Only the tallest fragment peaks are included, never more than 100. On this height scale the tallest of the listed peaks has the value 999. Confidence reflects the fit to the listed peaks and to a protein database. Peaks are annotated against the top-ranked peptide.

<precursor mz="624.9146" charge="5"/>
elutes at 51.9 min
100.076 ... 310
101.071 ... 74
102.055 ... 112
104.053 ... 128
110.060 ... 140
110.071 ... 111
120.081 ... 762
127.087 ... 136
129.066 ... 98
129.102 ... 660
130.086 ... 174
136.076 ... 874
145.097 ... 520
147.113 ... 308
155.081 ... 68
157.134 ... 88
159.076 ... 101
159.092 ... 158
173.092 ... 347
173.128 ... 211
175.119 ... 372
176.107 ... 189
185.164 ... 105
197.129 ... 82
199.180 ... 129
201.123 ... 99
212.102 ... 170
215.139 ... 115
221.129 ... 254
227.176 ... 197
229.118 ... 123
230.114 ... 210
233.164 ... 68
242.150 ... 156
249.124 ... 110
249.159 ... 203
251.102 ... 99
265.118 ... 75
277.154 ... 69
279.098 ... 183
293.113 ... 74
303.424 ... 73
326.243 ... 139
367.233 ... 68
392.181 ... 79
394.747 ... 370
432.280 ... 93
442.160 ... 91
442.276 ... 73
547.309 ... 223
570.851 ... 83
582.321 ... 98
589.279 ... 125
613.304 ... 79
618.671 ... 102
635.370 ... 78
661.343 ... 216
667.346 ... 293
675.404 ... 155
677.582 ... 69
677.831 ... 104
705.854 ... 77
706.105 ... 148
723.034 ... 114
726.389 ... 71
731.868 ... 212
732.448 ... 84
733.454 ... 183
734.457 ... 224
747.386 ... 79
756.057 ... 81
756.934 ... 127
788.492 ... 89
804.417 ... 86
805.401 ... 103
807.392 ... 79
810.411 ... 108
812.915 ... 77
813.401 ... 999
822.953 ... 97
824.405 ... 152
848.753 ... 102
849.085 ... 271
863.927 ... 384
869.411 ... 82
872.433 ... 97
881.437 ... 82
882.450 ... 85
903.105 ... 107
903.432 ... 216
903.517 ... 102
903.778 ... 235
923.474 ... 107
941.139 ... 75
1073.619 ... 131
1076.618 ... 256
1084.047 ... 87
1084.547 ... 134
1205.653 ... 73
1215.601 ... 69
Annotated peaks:
147.113	y1+ +K
432.280	y4+ +ATL
547.309	y5+ +D
675.404	y6+ +K
788.492	y7+ +L
394.747	y7++
903.517	y8+ +D
1073.619	y10+ +GL
812.915	y14++
1084.047	y18++
723.034	y18+++
756.057	y19+++ +V
810.411	y20+++ +Y
848.753	y21+++ +D
903.105	y22+++ +Y
173.092	b2+ +AT
230.114	b3+ +G
129.102	y1-H2O+
130.086	y1-NH3+
872.433	y15-H2O++
155.081	b2-H2O+
212.102	b3-H2O+
145.097	a2+
242.150	GAL internal
392.181	LYD internal
442.160	YDY internal
101.071	Imm-Q
102.055	Imm-E
104.053	Imm-M
110.071	Imm-H
136.076	Imm-Y
849.085	y21+++ 13C
903.432	y22+++ 13C
1084.547	y18++ 13C
Candidate peptides:
1) ATGALYDYVNKYHQEYMGLDLKDATLK (99%)
Mass error: +3.0 ppm | Stretches of unproven order: A1-T2, A4-L5, N10-H13, Q14-M17, G18-L19, A24-L26

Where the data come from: The proteins had been digested by trypsin. Acquisition instrument: Q Exactive HF-X.